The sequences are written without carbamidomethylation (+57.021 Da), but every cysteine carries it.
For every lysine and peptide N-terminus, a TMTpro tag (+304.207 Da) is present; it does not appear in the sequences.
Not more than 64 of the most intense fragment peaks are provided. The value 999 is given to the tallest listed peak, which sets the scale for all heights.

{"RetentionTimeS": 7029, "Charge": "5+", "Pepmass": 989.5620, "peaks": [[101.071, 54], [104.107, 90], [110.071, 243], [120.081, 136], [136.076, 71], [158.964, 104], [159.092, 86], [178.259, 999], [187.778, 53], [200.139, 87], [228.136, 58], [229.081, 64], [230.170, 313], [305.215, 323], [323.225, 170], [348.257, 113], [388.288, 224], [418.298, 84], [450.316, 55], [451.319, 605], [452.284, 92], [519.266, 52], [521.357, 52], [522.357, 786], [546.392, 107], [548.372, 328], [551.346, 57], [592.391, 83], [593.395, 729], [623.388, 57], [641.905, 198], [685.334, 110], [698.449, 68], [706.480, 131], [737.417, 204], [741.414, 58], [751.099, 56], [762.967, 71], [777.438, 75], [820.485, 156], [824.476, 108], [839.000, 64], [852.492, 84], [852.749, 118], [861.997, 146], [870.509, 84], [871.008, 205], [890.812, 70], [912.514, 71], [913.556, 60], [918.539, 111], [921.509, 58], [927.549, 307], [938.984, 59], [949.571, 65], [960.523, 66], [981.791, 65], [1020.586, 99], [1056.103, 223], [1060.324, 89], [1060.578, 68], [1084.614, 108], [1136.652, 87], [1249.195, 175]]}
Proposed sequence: FGLDLKLEDTLWAGLTDQHVKLPMGMTAENLAAK
Conf.: 99%
Molecular formula: C199[13C]28H368N46[15N]8O62S2
Protein: 3-ketoacyl-CoA thiolase, mitochondrial (Acaa2, Q8BWT1)
Position in protein: 138-171
Species: Mus musculus
Precursor neutral mass: 4942.774 Da
Annotation: 101.071 is imm Q, 110.071 is imm H, 120.081 is imm F, 159.092 is imm W, 200.139 is internal NL-CO, 228.136 is internal NL, 305.215 is cleaved tag, 451.319 is y1, 452.284 is b1, 522.357 is y2, 546.392 is internal LK, 593.395 is y3, 641.905 is b6(2+), 698.449 is b7(2+), 706.480 is y4, 737.417 is b4, 762.967 is b8(2+), 820.485 is b9(2+), 861.997 is b10-H2O(2+), 871.008 is b10(2+), 918.539 is b11-H2O(2+), 921.509 is b19(3+), 927.549 is b11(2+), 949.571 is y6, 1056.103 is b13(2+), 1084.614 is b14(2+), 1249.195 is b17(2+)

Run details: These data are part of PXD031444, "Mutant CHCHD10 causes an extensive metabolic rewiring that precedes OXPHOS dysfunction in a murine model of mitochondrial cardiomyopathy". Species: Mus musculus. Sample details: material: heart. Proteins were cut into peptides with trypsin. MS2 spectra: HCD, acquired on Orbitrap Fusion Lumos.